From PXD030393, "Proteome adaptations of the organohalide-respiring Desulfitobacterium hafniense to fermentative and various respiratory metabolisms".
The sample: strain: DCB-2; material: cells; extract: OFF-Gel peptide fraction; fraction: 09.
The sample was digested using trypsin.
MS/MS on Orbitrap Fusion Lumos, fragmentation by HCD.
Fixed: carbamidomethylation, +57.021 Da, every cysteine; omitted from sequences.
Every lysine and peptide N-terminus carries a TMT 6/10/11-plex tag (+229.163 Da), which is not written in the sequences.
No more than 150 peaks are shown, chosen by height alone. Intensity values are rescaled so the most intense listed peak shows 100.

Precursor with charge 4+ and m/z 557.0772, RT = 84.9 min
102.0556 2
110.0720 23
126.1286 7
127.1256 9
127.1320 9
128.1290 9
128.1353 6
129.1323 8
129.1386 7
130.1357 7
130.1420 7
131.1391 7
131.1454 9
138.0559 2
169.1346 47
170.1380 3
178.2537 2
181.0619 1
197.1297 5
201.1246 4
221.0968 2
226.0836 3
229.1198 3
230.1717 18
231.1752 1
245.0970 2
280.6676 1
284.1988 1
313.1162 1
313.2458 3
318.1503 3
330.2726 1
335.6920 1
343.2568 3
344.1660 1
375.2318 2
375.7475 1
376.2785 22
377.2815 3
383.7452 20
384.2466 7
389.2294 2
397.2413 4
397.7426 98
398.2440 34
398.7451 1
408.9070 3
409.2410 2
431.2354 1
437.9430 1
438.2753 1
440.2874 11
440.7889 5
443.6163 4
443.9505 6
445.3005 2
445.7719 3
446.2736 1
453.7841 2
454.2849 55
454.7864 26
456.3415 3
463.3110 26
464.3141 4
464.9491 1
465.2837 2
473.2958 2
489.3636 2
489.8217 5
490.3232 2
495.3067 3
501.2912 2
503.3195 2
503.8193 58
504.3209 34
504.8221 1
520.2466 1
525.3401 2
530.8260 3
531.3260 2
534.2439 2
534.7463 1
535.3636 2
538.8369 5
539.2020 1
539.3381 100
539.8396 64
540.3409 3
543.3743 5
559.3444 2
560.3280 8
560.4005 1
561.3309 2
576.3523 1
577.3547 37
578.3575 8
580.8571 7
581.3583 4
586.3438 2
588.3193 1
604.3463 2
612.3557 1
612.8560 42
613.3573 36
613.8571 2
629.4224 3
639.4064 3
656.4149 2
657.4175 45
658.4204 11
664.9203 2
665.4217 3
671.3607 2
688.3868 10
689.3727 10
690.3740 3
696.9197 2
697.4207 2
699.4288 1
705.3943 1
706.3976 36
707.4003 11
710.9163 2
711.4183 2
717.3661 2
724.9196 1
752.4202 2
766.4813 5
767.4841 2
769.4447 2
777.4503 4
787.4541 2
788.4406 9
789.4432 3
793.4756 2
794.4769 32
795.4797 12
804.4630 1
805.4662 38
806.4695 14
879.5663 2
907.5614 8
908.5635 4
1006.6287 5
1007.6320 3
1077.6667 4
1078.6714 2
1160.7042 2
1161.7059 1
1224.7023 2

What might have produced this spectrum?
LLSNHIVAM(ox)PVVENSK
Confidence in the match: firm, 99%

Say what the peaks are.
376.2785 y1, 463.3110 y2, 577.3547 y3, 706.3976 y4, 805.4662 y5, 343.2568 b1, 456.3415 b2, 543.3743 b3, 657.4175 b4, 794.4769 b5, 397.7426 b5²⁺, 907.5614 b6, 454.2849 b6²⁺, 1006.6287 b7, 503.8193 b7²⁺, 1077.6667 b8, 539.3381 b8²⁺, 1224.7023 b9, 612.8560 b9²⁺, 710.9163 b11²⁺, 445.3005 y2-H2O, 559.3444 y3-H2O, 560.3280 y3-NH3, 280.6676 y3-NH3²⁺, 688.3868 y4-H2O, 689.3727 y4-NH3, 787.4541 y5-H2O, 788.4406 y5-NH3, 639.4064 b4-H2O, 777.4503 b5-NH3, 389.2294 b5-NH3²⁺, 445.7719 b6-NH3²⁺, 495.3067 b7-NH3²⁺, 530.8260 b8-NH3²⁺, 1160.7042 b9-CH4SO, 604.3463 b9-NH3²⁺, 629.4224 a4, 766.4813 a5, 879.5663 a6, 169.1346 internal PV-CO, 197.1297 internal PV, 201.1246 internal LS, 229.1198 internal VE, 245.0970 internal M(ox)P, 284.1988 internal IVA, 318.1503 internal VAM(ox), 344.1660 internal M(ox)PV, 431.2354 internal IVAM(ox), 102.0556 Imm-E, 110.0720 Imm-H, 230.1717 intact tag, 126.1286 reporter, 127.1256 reporter, 127.1320 reporter, 128.1290 reporter, 128.1353 reporter, 129.1323 reporter, 129.1386 reporter, 130.1357 reporter, 130.1420 reporter, 131.1391 reporter, 131.1454 reporter, 170.1380 internal PV-CO 13C, 231.1752 intact tag 13C, 377.2815 y1 13C, 398.2440 b5²⁺ 13C, 398.7451 b5²⁺ 13C2, 446.2736 b6-NH3²⁺ 13C, 454.7864 b6²⁺ 13C, 464.3141 y2 13C, 504.3209 b7²⁺ 13C, 504.8221 b7²⁺ 13C2, 531.3260 b8-NH3²⁺ 13C, 539.8396 b8²⁺ 13C, 540.3409 b8²⁺ 13C2, 561.3309 y3-NH3 13C, 578.3575 y3 13C, 613.3573 b9²⁺ 13C, 613.8571 b9²⁺ 13C2, 658.4204 b4 13C, 690.3740 y4-NH3 13C, 707.4003 y4 13C, 711.4183 b11²⁺ 13C, 767.4841 a5 13C, 789.4432 y5-NH3 13C, 795.4797 b5 13C, 806.4695 y5 13C, 908.5635 b6 13C, 1007.6320 b7 13C, 1078.6714 b8 13C, 1161.7059 b9-CH4SO 13C